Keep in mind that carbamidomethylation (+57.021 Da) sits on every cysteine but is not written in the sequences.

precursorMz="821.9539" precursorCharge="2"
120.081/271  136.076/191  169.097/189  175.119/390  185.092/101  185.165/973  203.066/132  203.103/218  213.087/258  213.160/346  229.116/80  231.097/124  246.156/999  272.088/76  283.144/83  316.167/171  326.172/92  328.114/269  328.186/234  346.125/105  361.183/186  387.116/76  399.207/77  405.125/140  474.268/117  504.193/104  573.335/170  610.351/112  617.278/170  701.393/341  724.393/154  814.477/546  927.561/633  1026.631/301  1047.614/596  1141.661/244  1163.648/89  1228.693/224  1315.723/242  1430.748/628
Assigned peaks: 175.119 (y1 +R), 246.156 (y2 +A), 361.183 (y3 +D), 474.268 (y4 +L), 573.335 (y5 +V), 701.393 (y6 +Q), 814.477 (y7 +L), 927.561 (y8 +L), 1026.631 (y9 +V), 1141.661 (y10 +D), 1228.693 (y11 +S), 1315.723 (y12 +S), 1430.748 (y13 +D), 213.160 (b2 +VI), 328.186 (b3 +D), 617.278 (b6 +SSD), 185.165 (a2), 203.066 (int(DS)), 229.116 (int(ID)), 405.125 (int(DSSD))
Proposed peptides: {"VIDSSDVLLQVLDAR": "99%"}
Modifications: none
Formula: C71H123N19O25
Calculated mass: 1641.8938 Da
Cleavages seen: 13 of 14
Residues whose order the peaks leave open: V1-I2

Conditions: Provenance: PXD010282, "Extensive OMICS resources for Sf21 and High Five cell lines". Organisms in this study: Spodoptera frugiperda and Trichoplusia ni. Recorded for this sample: strain: Sf21; material: cells; extract: tryptic peptides, high pH reversed-phase prefractionated; method: MaxQuant Andromeda peak list, HCD FTMS. Proteolysis was carried out with trypsin. Multiply charged fragments may be listed at their singly charged m/z, since the data were charge-deconvoluted.